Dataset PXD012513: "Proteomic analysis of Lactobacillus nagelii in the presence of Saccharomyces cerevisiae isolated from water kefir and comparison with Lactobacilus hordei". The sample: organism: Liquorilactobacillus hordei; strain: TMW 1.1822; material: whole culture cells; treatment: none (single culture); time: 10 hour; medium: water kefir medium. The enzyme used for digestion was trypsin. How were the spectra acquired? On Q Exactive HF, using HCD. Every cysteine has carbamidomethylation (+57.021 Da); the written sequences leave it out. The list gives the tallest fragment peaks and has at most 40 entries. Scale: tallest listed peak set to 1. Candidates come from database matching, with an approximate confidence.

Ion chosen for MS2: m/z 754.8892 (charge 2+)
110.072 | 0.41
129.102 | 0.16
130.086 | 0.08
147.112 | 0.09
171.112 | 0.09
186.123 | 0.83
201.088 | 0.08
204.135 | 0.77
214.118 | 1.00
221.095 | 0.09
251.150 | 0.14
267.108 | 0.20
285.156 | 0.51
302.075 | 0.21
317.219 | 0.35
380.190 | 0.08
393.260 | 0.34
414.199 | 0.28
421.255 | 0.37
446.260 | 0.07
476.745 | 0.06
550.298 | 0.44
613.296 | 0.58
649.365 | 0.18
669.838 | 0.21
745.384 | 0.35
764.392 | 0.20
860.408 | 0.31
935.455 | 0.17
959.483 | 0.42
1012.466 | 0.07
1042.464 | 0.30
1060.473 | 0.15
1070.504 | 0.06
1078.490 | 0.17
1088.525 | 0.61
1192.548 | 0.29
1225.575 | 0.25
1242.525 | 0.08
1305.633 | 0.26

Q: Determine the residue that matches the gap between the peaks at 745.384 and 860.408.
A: The gap comes to 115.024. The residue that fits is aspartate (D), residue mass 115.027.

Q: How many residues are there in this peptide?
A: Peptide length = 14 residues.

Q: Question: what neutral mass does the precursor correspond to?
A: (m/z − 1.00728) × 2 = 1507.764 Da.

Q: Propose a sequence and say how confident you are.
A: {"GLLHEVDGNQEIGK": "99%"}

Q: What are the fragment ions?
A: 110.07 = Imm-H, 129.10 = y1-H2O, 130.09 = y1-NH3, 147.11 = y1, 171.11 = b2, 186.12 = y2-H2O, 204.14 = y2, 251.15 = int. LH, 267.11 = int. HE, 317.22 = y3, 380.19 = int. LHE, 393.26 = a4, 421.26 = b4, 446.26 = y4, 550.30 = b5, 613.30 = y11 2+, 649.37 = b6, 669.84 = y12 2+, 745.38 = y7, 764.39 = b7, 860.41 = y8, 935.46 = b9, 959.48 = y9, 1070.50 = y10-H2O, 1088.53 = y10, 1192.55 = b11, 1225.58 = y11, 1305.63 = b12

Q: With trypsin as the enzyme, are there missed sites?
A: No.

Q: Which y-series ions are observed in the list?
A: y1, y2, y3, y4, y7, y8, y9, y10, y11 and y12.